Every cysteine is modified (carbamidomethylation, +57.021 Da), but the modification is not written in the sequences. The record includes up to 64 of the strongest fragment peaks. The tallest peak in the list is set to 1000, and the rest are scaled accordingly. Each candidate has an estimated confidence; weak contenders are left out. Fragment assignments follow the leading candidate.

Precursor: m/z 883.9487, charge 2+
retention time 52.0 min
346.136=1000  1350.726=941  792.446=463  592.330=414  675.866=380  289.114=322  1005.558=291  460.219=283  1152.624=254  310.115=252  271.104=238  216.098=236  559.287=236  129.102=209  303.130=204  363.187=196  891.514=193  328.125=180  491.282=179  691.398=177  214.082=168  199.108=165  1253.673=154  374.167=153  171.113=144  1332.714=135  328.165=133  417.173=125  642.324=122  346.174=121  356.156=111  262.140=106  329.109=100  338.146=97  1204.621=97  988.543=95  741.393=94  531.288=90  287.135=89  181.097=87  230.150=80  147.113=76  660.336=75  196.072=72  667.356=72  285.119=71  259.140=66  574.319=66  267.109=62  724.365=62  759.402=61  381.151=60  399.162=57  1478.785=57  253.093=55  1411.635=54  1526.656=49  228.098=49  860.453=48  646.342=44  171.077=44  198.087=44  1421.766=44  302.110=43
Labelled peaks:
147.113: y1 +K
262.140: y2 +D
363.187: y3 +T
491.282: y4 +K
592.330: y5 +T
691.398: y6 +V
792.446: y7 +T
891.514: y8 +V
1005.558: y9 +N
1152.624: y10 +F
1253.673: y11 +T
1350.726: y12 +P
675.866: y12²⁺
1421.766: y13 +A
1478.785: y14 +G
289.114: b3 +[+43.0058]-STG
346.136: b4 +G
417.173: b5 +A
129.102: y1-H2O
574.319: y5-H2O
1332.714: y12-H2O
667.356: y12-NH3²⁺
759.402: y15-H2O²⁺
214.082: b2-H2O
271.104: b3-H2O
328.125: b4-H2O
399.162: b5-H2O
171.113: int. PT-CO
181.097: int. PT-H2O
198.087: int. TGG-H2O
199.108: int. PT
216.098: int. TGG
230.150: int. TK
287.135: int. TGGA
328.165: int. PTF-H2O
346.174: int. PTF
460.219: int. PTFN
559.287: int. PTFNV
660.336: int. PTFNVT
First choice: [+43.0058]-STGGAPTFNVTVTKTDK
P(correct): 99%
Alternative assignments: none found
Elemental formula: C75H123N21O28 | Error: -1.0 ppm | Matched intensity: 79% | Source protein: Profilin-1 (PFN1, P07737) | Position in protein: 92-108 | Taxon: Homo sapiens | Measured neutral mass: 1765.883 Da | Residues whose order the peaks leave open: S1-G3

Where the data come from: The biological source of the sample is Homo sapiens. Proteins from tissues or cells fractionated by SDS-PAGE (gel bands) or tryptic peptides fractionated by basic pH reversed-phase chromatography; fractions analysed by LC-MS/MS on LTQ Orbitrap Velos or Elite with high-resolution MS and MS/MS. Conditions of this sample: clinical group: histologically normal; time: fetal; material: heart; extract: basic reversed-phase peptide fractionation; method: basic reversed-phase fractionation, LTQ Orbitrap Elite; fraction: 15. The peptides come from proteins digested with trypsin. Peptides were fragmented with HCD.